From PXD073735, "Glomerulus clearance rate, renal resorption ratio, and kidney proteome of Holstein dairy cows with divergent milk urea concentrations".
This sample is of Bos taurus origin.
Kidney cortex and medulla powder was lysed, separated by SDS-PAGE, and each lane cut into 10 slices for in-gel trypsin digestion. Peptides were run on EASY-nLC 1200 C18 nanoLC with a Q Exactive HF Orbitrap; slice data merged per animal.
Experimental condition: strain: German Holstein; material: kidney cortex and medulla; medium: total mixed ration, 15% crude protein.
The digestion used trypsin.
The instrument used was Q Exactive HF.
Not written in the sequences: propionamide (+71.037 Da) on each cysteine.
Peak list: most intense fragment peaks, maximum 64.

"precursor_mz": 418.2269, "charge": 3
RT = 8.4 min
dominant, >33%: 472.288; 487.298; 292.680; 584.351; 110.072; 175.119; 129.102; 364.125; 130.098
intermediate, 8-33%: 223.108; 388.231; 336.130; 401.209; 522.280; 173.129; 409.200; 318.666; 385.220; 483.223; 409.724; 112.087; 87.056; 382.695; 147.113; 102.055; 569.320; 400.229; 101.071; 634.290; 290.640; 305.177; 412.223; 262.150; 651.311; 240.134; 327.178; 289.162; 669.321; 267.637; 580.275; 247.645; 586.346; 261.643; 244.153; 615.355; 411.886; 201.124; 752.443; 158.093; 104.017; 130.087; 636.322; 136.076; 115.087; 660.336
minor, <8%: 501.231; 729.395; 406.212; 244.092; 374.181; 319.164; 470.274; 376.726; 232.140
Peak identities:
487.298  y4
292.680  y5++
584.351  y5
175.119  y1
483.223  b4-H2O
112.087  imm R-NH3
87.056  imm N
102.055  a1
290.640  b5-H2O++
412.223  precursor-H2O+++
651.311  b6-H2O
240.134  b2-H2O
669.321  b6
580.275  b5-H2O
244.153  y4++
752.443  y7
158.093  y1-NH3
501.231  b4
470.274  y4-NH3
376.726  y7++
Plausible peptides:
#1 EKNEPAPPSKR - fairly confident, 90%
Formula: C53H89N17O18; Monoisotopic mass: 1251.6571 Da; Precursor mass error: +1.4 ppm; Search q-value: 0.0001; Species: Bos taurus; Neutral mass: 1251.659 Da; Residues the ladder does not order: E1-E4, P5-A6, P8-K10